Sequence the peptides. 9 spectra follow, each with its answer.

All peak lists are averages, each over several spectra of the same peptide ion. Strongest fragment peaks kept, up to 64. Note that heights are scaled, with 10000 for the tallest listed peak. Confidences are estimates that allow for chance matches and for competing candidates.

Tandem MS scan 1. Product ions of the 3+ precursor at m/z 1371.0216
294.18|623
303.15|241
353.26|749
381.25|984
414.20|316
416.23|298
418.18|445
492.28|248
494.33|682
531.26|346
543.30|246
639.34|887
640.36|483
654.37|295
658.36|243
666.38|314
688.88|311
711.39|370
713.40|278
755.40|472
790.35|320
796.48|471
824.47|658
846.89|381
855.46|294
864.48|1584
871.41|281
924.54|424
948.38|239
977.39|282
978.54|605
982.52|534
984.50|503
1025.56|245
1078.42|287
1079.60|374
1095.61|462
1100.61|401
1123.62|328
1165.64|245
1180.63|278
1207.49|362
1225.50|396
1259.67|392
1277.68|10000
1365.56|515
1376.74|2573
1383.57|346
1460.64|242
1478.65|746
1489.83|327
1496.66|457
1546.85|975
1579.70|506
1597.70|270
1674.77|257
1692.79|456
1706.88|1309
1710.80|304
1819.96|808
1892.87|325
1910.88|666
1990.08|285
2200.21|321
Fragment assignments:
* 294.18 = y2+ +FK
* 666.38 = y6+
* 864.48 = y8+ +PT
* 418.18 = b4+
* 531.26 = b5+ +L
* 977.39 = b9+
* 1225.50 = b11+ +TF
* 1383.57 = b13+ +GT
* 1496.66 = b14+ +I
* 1597.70 = b15+ +T
* 1710.80 = b16+ +I
* 1910.88 = b18+ +AE
* 1207.49 = b11-H2O+
* 1365.56 = b13-H2O+
* 1478.65 = b14-H2O+
* 1579.70 = b15-H2O+
* 1692.79 = b16-H2O+
* 1892.87 = b18-H2O+
* 381.25 = int(PIGI)
* 494.33 = int(PIGII)
* 654.37 = int(PIGIIC[Carbamidomethyl])
Assignment: TC[Carbamidomethyl]GVLSEDDTFGTITIAEPIGIIC[Carbamidomethyl]GIVPTTN[Deamidated]PTSTAIFK (prob. 90%)

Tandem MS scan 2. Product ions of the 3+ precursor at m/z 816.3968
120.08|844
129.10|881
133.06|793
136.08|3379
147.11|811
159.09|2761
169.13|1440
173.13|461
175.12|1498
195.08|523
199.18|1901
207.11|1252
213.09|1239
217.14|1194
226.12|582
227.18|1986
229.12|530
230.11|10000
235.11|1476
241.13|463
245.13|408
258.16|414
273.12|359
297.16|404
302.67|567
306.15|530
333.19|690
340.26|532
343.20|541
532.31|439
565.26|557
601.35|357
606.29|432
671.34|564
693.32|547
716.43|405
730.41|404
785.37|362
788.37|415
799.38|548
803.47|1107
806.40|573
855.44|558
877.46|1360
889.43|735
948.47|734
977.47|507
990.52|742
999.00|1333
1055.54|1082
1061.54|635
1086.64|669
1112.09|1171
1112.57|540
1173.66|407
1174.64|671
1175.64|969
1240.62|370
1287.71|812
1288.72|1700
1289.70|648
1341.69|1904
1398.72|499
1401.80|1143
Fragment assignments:
* 147.11 = y1+ +K
* 532.31 = y5+
* 716.43 = y7+ +AL
* 803.47 = y8+ +S
* 230.11 = b2+ +TQ
* 129.10 = y1-H2O+
* 213.09 = b2-NH3+
* 273.12 = int(SGQ)
* 120.08 = imm F
* 136.08 = imm Y
Assignment: TQFADN[Deamidated]SLQYQM[Oxidation]SLSALSGQIK (prob. 90%)

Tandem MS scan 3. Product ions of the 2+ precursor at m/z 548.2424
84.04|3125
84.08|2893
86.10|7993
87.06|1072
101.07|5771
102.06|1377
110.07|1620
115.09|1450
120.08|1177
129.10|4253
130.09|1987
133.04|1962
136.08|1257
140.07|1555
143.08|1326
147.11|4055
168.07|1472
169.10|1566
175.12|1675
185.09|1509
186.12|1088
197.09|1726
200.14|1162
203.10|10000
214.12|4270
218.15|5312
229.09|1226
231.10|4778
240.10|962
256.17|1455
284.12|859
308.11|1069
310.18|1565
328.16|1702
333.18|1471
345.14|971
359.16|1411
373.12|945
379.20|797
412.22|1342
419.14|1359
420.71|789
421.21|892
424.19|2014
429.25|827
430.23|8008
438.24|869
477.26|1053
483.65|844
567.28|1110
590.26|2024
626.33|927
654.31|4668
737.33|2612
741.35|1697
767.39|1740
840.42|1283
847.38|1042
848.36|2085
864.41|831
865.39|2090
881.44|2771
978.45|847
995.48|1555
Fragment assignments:
* 147.11 = y1+ +K
* 218.15 = y2+ +A
* 333.18 = y3+ +N[Deamidated]
* 430.23 = y4+ +P
* 590.26 = y5+ +C[Carbamidomethyl]
* 737.33 = y6+ +F
* 865.39 = y7+ +Q
* 231.10 = b2+ +TE
* 359.16 = b3+ +Q
* 129.10 = y1-H2O+
* 130.09 = y1-NH3+
* 200.14 = y2-H2O+
* 412.22 = y4-H2O+
* 848.36 = y7-NH3+
* 203.10 = a2+
* 284.12 = int(PN[Deamidated]A)
* 373.12 = int(C[Carbamidomethyl]PN[Deamidated])
* 84.04 = imm E-H2O
* 84.08 = imm K-NH3
* 101.07 = imm Q
* 102.06 = imm E
* 120.08 = imm F
* 133.04 = imm C(cam)
Assignment: TEQFC[Carbamidomethyl]PN[Deamidated]AK (prob. 99%)

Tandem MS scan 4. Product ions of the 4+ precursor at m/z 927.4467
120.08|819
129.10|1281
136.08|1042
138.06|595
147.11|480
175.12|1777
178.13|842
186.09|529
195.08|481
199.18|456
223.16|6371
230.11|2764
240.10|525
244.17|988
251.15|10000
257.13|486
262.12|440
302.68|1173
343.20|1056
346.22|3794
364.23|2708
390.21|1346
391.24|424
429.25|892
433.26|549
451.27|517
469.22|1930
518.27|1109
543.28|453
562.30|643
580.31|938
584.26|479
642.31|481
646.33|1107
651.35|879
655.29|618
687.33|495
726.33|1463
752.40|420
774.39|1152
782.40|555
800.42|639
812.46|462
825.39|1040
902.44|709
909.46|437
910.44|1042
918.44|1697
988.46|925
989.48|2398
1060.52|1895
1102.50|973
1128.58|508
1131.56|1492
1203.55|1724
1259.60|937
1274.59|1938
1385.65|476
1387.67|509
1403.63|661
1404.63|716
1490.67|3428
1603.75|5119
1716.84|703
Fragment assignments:
* 175.12 = y1+ +R
* 390.21 = y3+ +SQ
* 518.27 = y4+ +Q
* 646.33 = y5+ +Q
* 774.39 = y6+ +Q
* 902.44 = y7+ +Q
* 989.48 = y8+ +S
* 1060.52 = y9+ +A
* 1131.56 = y10+ +A
* 1259.60 = y11+ +Q
* 1387.67 = y12+ +Q
* 230.11 = b2+ +TQ
* 343.20 = b3+ +L
* 543.28 = b5+ +AE
* 687.33 = b7+ +SG
* 800.42 = b8+ +I
* 782.40 = b8-H2O+
* 120.08 = imm F
Assignment: TQLAESGIQLGQSNISGESFSGQQQAASQQQQSQR (prob. 90%)

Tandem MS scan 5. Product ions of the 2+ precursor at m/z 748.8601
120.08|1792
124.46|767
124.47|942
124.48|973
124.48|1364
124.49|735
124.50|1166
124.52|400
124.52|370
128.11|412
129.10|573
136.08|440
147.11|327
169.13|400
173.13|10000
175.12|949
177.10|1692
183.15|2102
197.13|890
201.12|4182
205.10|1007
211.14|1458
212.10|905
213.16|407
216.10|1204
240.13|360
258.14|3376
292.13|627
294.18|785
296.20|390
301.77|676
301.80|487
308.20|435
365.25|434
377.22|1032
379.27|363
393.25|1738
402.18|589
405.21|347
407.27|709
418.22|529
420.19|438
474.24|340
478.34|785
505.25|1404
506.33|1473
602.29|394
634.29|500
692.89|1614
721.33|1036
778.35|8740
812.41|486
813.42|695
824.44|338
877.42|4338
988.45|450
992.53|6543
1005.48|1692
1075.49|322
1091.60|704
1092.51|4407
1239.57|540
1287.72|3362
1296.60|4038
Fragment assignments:
* 175.12 = y1+ +R
* 418.22 = y3+ +GW
* 505.25 = y4+ +S
* 634.29 = y5+ +E
* 721.33 = y6+ +S
* 778.35 = y7+ +G
* 877.42 = y8+ +V
* 1005.48 = y9+ +Q
* 1092.51 = y10+ +S
* 1239.57 = y11+ +F
* 1296.60 = y12+ +G
* 201.12 = b2+ +TV
* 258.14 = b3+ +G
* 405.21 = b4+ +F
* 988.45 = y9-NH3+
* 1075.49 = y10-NH3+
* 240.13 = b3-H2O+
* 474.24 = b5-H2O+
* 602.29 = b6-H2O+
* 173.13 = a2+
* 377.22 = a4+
* 177.10 = int(GF-CO)
* 205.10 = int(GF)
* 216.10 = int(SQ)
* 292.13 = int(GFS)
* 420.19 = int(GFSQ)
* 120.08 = imm F
Assignment: TVGFSQVGSESGWR (prob. 99%)

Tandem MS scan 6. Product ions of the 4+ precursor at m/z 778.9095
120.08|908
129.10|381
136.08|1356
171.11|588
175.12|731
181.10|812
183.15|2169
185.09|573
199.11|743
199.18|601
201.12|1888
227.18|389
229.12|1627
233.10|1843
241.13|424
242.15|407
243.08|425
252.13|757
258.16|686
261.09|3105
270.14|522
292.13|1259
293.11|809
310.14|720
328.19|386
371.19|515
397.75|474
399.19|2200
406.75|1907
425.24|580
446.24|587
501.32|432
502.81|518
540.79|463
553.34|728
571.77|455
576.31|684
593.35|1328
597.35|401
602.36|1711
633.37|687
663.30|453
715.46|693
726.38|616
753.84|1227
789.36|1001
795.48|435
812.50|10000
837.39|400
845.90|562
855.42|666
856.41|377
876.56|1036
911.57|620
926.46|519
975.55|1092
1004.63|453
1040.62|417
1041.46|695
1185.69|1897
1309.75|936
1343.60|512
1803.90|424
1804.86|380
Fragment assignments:
* 175.12 = y1+ +R
* 501.32 = y4+ +NLV
* 602.36 = y5+ +T
* 715.46 = y6+ +L
* 812.50 = y7+ +P
* 406.75 = y7++
* 911.57 = y8+ +V
* 1040.62 = y9+ +E
* 1309.75 = y12+ +PTA
* 258.16 = b2+ +TR
* 726.38 = b6+
* 855.42 = b7+ +E
* 926.46 = b8+ +A
* 571.77 = b10++ +DT
* 1343.60 = b12+ +SN
* 753.84 = b13++ +Y
* 789.36 = b14++ +A
* 845.90 = b15++ +L
* 1803.90 = b16+ +I
* 795.48 = y7-NH3+
* 397.75 = y7-H2O++
* 241.13 = b2-NH3+
* 663.30 = b12-H2O++
* 171.11 = int(PT-CO)
* 181.10 = int(PT-H2O)
* 199.11 = int(PT)
* 199.18 = int(LI-CO)
* 201.12 = int(EV-CO)
* 227.18 = int(LI)
* 229.12 = int(EV)
* 252.13 = int(PTA-H2O)
* 270.14 = int(PTA)
* 399.19 = int(PTAE)
* 136.08 = imm Y
Assignment: TRPLEEEADTSNYALIPTAEVPLTNLVR (prob. 99%)

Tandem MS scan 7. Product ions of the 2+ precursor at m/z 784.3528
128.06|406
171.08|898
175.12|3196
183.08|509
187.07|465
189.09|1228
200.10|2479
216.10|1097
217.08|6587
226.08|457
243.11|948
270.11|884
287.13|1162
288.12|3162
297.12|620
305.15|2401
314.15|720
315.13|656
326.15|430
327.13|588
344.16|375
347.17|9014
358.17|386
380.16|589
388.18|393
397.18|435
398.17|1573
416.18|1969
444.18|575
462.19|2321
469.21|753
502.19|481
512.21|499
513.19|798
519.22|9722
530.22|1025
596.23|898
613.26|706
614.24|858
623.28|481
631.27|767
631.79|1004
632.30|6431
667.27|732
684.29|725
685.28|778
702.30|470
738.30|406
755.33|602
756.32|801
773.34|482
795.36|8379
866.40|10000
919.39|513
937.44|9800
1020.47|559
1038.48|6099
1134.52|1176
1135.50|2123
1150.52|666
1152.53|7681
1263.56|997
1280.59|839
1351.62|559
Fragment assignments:
* 175.12 = y1+ +R
* 347.17 = y3+ +GD
* 462.19 = y4+ +N[Deamidated]
* 519.22 = y5+ +G
* 632.30 = y6+ +I
* 795.36 = y7+ +Y
* 866.40 = y8+ +A
* 937.44 = y9+ +A
* 1038.48 = y10+ +T
* 1152.53 = y11+ +N
* 1280.59 = y12+ +Q
* 1351.62 = y13+ +A
* 217.08 = b2+ +TD
* 288.12 = b3+ +A
* 416.18 = b4+ +Q
* 530.22 = b5+ +N
* 631.27 = b6+ +T
* 702.30 = b7+ +A
* 773.34 = b8+ +A
* 444.18 = y4-H2O+
* 502.19 = y5-NH3+
* 1020.47 = y10-H2O+
* 1134.52 = y11-H2O+
* 1135.50 = y11-NH3+
* 1263.56 = y12-NH3+
* 631.79 = y12-H2O++
* 270.11 = b3-H2O+
* 398.17 = b4-H2O+
* 512.21 = b5-H2O+
* 513.19 = b5-NH3+
* 613.26 = b6-H2O+
* 614.24 = b6-NH3+
* 684.29 = b7-H2O+
* 685.28 = b7-NH3+
* 755.33 = b8-H2O+
* 756.32 = b8-NH3+
* 189.09 = a2+
* 388.18 = a4+
* 187.07 = int(DA)
* 200.10 = int(AQ)
* 216.10 = int(NT)
* 243.11 = int(QN)
* 287.13 = int(NTA)
* 314.15 = int(AQN)
* 315.13 = int(DAQ)
* 326.15 = int(QNT-H2O)
* 344.16 = int(QNT)
* 358.17 = int(NTAA)
Assignment: TDAQNTAAYIGN[Deamidated]GDR (prob. 99%)

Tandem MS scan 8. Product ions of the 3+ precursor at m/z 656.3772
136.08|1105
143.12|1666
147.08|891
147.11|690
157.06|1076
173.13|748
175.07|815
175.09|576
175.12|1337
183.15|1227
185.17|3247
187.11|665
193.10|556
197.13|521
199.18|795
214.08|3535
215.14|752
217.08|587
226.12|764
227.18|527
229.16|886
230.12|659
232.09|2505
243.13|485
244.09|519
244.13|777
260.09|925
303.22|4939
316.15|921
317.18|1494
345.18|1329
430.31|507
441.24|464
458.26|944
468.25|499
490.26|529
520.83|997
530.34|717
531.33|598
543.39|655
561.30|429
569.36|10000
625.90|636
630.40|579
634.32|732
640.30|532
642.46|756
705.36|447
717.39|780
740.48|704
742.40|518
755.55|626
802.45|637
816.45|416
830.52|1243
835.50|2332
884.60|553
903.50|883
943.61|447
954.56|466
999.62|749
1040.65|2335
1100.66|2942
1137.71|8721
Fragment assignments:
* 175.12 = y1+ +R
* 303.22 = y2+ +K
* 531.33 = y4+ +LD
* 630.40 = y5+ +V
* 830.52 = y7+ +SL
* 943.61 = y8+ +L
* 1040.65 = y9+ +P
* 520.83 = y9++
* 1137.71 = y10+ +P
* 569.36 = y10++
* 625.90 = y11++ +L
* 175.07 = b2+ +SS
* 232.09 = b3+ +G
* 345.18 = b4+ +L
* 157.06 = b2-H2O+
* 214.08 = b3-H2O+
* 147.08 = a2+
* 317.18 = a4+
* 199.18 = int(LL-CO)
* 227.18 = int(LL)
* 244.13 = int(DK)
* 260.09 = int(GSD)
* 316.15 = int(SDL)
Assignment: SSGLGSDLLPPLSLVLDKR (prob. 99%)

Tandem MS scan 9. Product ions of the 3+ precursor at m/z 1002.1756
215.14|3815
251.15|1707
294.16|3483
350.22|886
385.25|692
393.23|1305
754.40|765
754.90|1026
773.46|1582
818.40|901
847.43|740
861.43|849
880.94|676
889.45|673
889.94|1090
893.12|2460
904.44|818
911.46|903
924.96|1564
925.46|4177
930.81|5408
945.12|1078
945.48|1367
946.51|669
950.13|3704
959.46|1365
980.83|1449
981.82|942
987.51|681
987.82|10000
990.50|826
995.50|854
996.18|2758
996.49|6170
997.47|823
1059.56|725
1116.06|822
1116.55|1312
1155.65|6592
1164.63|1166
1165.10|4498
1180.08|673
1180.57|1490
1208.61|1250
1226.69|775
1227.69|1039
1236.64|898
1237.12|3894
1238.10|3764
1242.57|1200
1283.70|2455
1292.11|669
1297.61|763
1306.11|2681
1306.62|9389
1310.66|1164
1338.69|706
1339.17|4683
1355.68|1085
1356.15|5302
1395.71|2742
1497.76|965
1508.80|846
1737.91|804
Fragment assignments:
* 773.46 = y7+
* 1155.65 = y11+
* 1226.69 = y12+ +A
* 1283.70 = y13+ +G
* 754.40 = y15++ +SH
* 959.46 = y19++
* 1165.10 = y23++
* 1208.61 = y24++ +S
* 1237.12 = y25++ +G
* 1310.66 = y26++ +F
* 1339.17 = y27++ +G
* 893.12 = y27+++
* 1395.71 = y28++ +I
* 930.81 = y28+++
* 215.14 = b2+ +TI
* 385.25 = b4+ +IG
* 1497.76 = b15+
* 861.43 = b17++ +SH
* 889.94 = b18++ +G
* 925.46 = b19++ +A
* 1116.55 = b23++
* 880.94 = b18-H2O++
* 996.18 = precursor-H2O+++
* 996.49 = precursor-NH3+++
* 754.90 = y15++ isotope
* 1227.69 = y12+ isotope
Assignment: TIIGFGSPN[Deamidated]KAGTHDSHGAPLGDAEIALTR (prob. 90%)

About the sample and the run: The biological source of the sample is Escherichia coli. MS/MS fragmentation: HCD.